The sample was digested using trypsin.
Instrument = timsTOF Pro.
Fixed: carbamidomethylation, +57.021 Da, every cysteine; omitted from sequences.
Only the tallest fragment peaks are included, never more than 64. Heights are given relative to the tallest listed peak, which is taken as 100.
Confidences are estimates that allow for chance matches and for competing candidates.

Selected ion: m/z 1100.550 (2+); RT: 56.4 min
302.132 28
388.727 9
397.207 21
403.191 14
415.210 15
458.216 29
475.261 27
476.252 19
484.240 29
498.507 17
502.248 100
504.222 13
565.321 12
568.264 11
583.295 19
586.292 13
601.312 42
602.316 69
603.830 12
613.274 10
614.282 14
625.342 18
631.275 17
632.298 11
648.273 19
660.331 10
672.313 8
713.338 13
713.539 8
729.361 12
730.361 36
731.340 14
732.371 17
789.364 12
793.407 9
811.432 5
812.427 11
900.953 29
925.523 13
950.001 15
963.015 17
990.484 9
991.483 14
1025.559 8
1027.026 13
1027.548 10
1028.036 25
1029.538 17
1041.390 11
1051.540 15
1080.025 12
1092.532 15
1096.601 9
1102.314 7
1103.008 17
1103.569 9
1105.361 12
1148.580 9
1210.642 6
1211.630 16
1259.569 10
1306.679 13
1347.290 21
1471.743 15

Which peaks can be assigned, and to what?
625.342 [y5] | 811.432 [y7] | 1025.559 [y9] | 1096.601 [y10] | 1210.642 [y11] | 950.001 [y17(2+)] | 302.132 [b3] | 502.248 [b5] | 601.312 [b6] | 730.361 [b7] | 990.484 [b9] | 1027.026 [b19(2+)] | 793.407 [y7-H2O] | 484.240 [b5-H2O] | 1259.569 [b12-NH3] | 660.331 [int. PYNATL]

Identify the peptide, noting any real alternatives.
VSDTVVEPYNATLSVHQLVE
Match confidence: almost certain